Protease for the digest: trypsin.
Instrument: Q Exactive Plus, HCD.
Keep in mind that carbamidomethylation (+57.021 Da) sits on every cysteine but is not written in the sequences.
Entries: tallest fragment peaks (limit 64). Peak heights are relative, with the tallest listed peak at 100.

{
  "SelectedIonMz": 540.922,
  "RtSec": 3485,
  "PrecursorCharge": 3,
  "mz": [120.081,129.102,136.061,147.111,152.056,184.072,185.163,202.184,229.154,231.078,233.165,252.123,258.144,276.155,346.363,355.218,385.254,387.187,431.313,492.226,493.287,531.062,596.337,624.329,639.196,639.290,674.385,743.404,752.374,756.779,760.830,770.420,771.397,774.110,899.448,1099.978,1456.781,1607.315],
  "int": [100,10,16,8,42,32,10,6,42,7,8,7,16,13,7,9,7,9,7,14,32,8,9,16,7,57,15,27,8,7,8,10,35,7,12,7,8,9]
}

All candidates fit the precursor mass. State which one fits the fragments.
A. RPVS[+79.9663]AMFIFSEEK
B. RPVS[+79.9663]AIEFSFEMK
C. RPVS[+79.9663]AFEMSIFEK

A, peptide RPVS[+79.9663]AMFIFSEEK. Matched b and y ion counts: 6 for A, 1 for B and 2 for C.

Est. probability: 99%
Annotated peaks: 147.11 [y1]; 276.16 [y2]; 492.23 [y4]; 639.29 [y5]; 752.37 [y6]; 899.45 [y7]; 129.10 [y1-H2O]; 258.14 [y2-H2O]; 387.19 [y3-H2O]; 493.29 [b5-H3PO4]; 624.33 [b6-H3PO4]; 771.40 [b7-H3PO4]; 120.08 [immonium F]